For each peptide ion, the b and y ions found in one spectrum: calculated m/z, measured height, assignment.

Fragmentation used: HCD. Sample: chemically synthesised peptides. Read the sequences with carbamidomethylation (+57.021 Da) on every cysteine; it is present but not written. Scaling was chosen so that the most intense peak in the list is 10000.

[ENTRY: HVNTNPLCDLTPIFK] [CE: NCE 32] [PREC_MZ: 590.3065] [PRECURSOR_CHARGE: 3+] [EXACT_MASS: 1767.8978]
147.113=400 y1+
237.135=700 b2+
283.638=1899 b5++
294.181=1300 y2+
332.164=1100 b6++
351.178=300 b3+
388.706=100 b7++
452.225=600 b4+
497.257=200 y8++
504.318=3601 y4+
566.268=10000 b5+
602.326=400 y10++
605.366=1100 y5+
663.321=200 b6+
718.450=800 y6+
776.405=800 b7+
833.477=1400 y7+
993.507=4199 y8+
1051.463=300 b9+
1106.591=200 y9+

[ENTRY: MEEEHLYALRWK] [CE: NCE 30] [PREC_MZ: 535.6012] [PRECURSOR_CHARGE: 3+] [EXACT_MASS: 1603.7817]
147.113=1300 y1+
261.090=1600 b2+
328.621=100 b5++
333.192=400 y2+
390.133=200 b3+
418.742=200 y6++
475.285=500 y7++
489.293=500 y3+
543.814=1700 y8++
602.377=800 y4+
608.335=1200 y9++
636.806=100 b10++
656.234=600 b5+
672.857=5098 y10++
737.378=10000 y11++
769.319=300 b6+
836.478=3799 y6+
949.562=1600 y7+

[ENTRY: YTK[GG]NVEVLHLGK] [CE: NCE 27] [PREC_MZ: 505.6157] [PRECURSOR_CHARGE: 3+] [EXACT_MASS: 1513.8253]
147.113=1801 y1+
204.134=3000 y2+
227.642=900 y4++
265.118=2600 b2+
284.184=1400 y5++
317.218=3000 y3+
333.719=1801 y6++
360.687=600 b5++
398.240=900 y7++
425.209=1200 b6++
447.774=1100 y8++
454.277=6099 y4+
474.743=600 b7++
504.795=1200 y9++
507.256=1000 b3+
567.361=8398 y5+
599.814=1300 b9++
621.299=2000 b4+
625.864=6401 y10++
656.356=800 b10++
666.430=10000 y6+
676.388=5298 y11++
720.367=3000 b5+
795.472=5498 y7+
849.410=3201 b6+
894.541=800 y8+
948.479=1600 b7+
1008.584=1200 y9+

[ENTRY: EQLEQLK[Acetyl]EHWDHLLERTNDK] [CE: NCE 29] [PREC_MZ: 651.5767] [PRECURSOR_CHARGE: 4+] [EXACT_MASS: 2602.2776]
147.113=1400 y1+
258.108=3501 b2+
371.193=1700 b3+
521.927=600 y12+++
563.304=3701 y9++
564.941=500 y13+++
620.818=600 y10++
621.643=5698 y14+++
633.331=500 y5+
659.338=9199 y15+++
702.024=6099 y16+++
713.857=2300 y11++
745.038=7598 y17+++
782.387=2800 y12++
782.733=10000 y18+++
819.731=1200 b19+++
846.908=3000 y13++
875.458=2100 y7+
931.961=4600 y14++
988.503=3701 y15++

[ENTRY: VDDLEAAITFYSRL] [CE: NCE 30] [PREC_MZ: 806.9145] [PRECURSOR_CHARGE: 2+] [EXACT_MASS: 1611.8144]
215.103=1400 b2+
288.203=500 y2+
330.130=8999 b3+
375.235=1600 y3+
443.214=1100 b4+
538.298=2200 y4+
572.256=1100 b5+
643.293=1200 b6+
685.367=3101 y5+
714.330=1600 b7+
786.414=10000 y6+
827.415=200 b8+
899.499=7002 y7+
970.536=7300 y8+
1041.573=8701 y9+
1170.615=5698 y10+
1283.699=700 y11+
1398.726=600 y12+
1513.753=400 y13+

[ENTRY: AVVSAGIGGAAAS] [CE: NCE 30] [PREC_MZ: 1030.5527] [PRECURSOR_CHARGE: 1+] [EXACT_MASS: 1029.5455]
171.113=2100 b2+
270.181=1700 b3+
357.213=1801 b4+
428.250=2300 b5+
433.204=1700 y6+
485.272=10000 b6+
598.356=3501 b7+
603.310=1700 y8+
655.377=1100 b8+
712.399=1600 b9+
783.436=3601 b10+
854.473=2000 b11+

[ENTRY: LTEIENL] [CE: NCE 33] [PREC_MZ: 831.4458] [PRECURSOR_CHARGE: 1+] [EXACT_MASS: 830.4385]
132.102=1045 y1+
215.139=5225 b2+
246.145=2388 y2+
344.182=10000 b3+
375.187=895 y3+
457.266=1791 b4+
586.308=895 b5+
700.351=746 b6+
718.362=597 y6+

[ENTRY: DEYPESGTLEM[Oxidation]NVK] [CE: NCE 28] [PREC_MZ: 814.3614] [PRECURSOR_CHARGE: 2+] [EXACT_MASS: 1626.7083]
147.113=300 y1+
245.077=3701 b2+
360.224=200 y3+
408.140=700 b3+
505.193=200 b4+
507.260=400 y4+
610.795=10000 y11++
636.302=500 y5+
692.327=2600 y12++
721.268=100 b6+
749.386=500 y6+
850.434=300 y7+
907.455=1100 y8+
994.487=2000 y9+
1123.530=800 y10+
1220.583=3101 y11+

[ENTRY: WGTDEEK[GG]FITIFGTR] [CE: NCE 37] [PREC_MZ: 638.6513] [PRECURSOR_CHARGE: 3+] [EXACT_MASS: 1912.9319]
175.119=1500 y1+
244.108=600 b2+
276.167=300 y2+
333.188=2100 y3+
345.156=200 b3+
460.183=200 b4+
480.257=6602 y4+
589.225=200 b5+
593.341=3899 y5+
694.388=10000 y6+
718.268=500 b6+
807.472=3601 y7+
954.541=2800 y8+
960.406=500 b7+
1107.474=400 b8+
1196.679=300 y9+
1325.721=200 y10+

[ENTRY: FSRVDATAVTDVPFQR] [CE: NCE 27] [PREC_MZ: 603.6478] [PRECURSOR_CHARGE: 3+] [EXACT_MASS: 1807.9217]
175.119=400 y1+
274.153=1700 y4++
303.178=200 y2+
323.687=300 y5++
389.198=200 b7++
424.717=1300 b8++
431.725=200 y7++
450.246=400 y3+
474.251=900 b9++
524.775=1000 b10++
547.299=10000 y4+
582.288=800 b11++
605.304=400 b5+
631.822=100 b12++
646.367=2600 y5+
676.341=500 b6+
761.394=3000 y6+
777.389=1000 b7+
848.426=5498 b8+
862.442=4099 y7+
947.495=1801 b9+
961.510=500 y8+
1048.542=100 b10+
1163.569=1500 b11+
1262.638=400 b12+

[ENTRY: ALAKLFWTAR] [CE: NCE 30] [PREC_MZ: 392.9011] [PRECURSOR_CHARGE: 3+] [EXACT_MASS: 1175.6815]
174.106=200 y3++
175.119=2400 y1+
185.128=2200 b2+
246.156=1801 y2+
256.166=100 b3+
347.204=5898 y3+
384.261=300 b4+
461.269=2300 y7++
496.787=1600 y8++
497.345=600 b5+
533.283=5698 y4+
553.329=300 y9++
644.413=800 b6+
680.352=8999 y5+
793.436=10000 y6+
921.531=500 y7+

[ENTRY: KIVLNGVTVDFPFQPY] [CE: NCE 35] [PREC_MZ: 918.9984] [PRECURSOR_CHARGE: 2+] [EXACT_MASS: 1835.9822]
182.081=1300 y1+
242.186=100 b2+
279.134=10000 y2+
341.255=200 b3+
407.193=200 y3+
454.339=200 b4+
568.382=200 b5+
625.403=100 b6+
642.372=100 b12++
651.314=300 y5+
724.472=600 b7+
825.519=300 b8+
924.588=400 b9+
1039.615=1000 b10+
1186.683=1300 b11+
1430.804=200 b13+
1558.863=200 b14+